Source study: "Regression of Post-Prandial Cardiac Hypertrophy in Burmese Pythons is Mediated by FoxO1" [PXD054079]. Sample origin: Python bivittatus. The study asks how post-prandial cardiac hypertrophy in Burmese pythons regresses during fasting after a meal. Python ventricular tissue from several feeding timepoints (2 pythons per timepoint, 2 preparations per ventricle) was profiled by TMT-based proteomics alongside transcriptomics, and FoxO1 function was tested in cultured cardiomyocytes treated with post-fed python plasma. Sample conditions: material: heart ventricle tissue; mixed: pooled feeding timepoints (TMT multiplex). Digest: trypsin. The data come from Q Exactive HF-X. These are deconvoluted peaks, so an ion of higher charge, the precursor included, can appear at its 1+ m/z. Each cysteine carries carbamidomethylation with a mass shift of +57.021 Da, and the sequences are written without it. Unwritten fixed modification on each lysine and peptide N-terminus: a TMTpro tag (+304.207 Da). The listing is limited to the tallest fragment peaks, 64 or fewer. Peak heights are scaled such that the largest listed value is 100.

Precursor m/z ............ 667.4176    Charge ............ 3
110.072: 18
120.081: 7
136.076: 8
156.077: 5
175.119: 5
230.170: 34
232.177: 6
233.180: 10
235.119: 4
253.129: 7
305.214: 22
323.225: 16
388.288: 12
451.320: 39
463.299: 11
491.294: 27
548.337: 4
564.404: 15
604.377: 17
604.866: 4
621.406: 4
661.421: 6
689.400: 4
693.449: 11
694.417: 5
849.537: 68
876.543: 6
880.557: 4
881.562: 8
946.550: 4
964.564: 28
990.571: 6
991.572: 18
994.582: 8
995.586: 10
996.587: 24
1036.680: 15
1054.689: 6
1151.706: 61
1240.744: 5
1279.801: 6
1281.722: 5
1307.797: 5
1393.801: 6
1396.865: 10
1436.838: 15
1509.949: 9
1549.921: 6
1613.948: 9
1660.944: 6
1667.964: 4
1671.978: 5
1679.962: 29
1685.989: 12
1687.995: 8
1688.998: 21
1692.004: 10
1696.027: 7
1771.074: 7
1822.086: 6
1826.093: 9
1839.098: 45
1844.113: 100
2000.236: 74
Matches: {"WLKN(deam)GVEIK": "confident"}
Chemical formula: C75[13C]21H157N15[15N]6O23 | Monoisotopic mass: 1999.2288 Da | Matched intensity: 46% | Organism: Python bivittatus | Residues whose order the peaks leave open: none
Fragment assignments: 451.320: y_1 | 564.404: y_2 | 693.449: y_3 | 849.537: y_5 | 964.564: y_6 | 1396.865: y_7 | 1509.949: y_8 | 491.294: b_1 | 604.377: b_2 | 1036.680: b_3 | 1151.706: b_4 | 604.866: b_5++ | 1307.797: b_6 | 1436.838: b_7 | 1549.921: b_8 | 946.550: y_6-H2O | 463.299: a_1 | 1279.801: a_6 | 2000.236: prec | 661.421: internal LKN(deam) | 305.214: intact tag